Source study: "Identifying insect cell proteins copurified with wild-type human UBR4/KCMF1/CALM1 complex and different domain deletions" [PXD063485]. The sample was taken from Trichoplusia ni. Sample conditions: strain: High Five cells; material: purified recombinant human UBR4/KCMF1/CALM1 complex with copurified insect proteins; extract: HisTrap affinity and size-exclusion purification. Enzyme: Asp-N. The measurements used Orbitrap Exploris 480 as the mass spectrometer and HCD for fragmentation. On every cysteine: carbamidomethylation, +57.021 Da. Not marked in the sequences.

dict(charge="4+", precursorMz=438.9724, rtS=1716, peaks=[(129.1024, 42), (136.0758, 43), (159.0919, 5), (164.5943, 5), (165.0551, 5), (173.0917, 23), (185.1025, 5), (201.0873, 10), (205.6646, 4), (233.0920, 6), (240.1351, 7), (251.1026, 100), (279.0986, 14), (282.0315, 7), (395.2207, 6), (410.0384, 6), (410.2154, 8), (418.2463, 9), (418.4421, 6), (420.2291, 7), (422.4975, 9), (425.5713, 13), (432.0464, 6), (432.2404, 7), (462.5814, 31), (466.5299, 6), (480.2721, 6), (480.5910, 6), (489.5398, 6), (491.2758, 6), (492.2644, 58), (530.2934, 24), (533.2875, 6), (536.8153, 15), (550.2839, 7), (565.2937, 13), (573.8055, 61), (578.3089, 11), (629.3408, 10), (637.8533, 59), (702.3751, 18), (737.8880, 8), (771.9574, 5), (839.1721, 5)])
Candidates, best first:
1. DYAEKSPREVSMKRG - very high
Mods: none
Molecular formula: C73H121N23O25S
Monoisotopic mass: 1751.8625 Da
Precursor mass error: -1.1 ppm
Intensity explained: 67%
Bonds covered: 8 of 14
From protein: Spectrin alpha chain isoform X1 (LOC113494614, A0A7E5VKL6)
Location: 981-995
Species: Trichoplusia ni
Order taken from the database: P7-V10, M12-G15
Peak identities: 491.28 = y4, 578.31 = y5, 530.29 = y9^2+, 573.81 = y10^2+, 637.85 = y11^2+, 425.57 = y11^3+, 702.38 = y12^2+, 737.89 = y13^2+, 492.26 = y13^3+, 410.22 = y14^4+, 279.10 = b2, 565.29 = y10-NH3^2+, 629.34 = y11-NH3^2+, 251.10 = a2, 173.09 = internal AE-CO, 201.09 = internal AE, 136.08 = immonium Y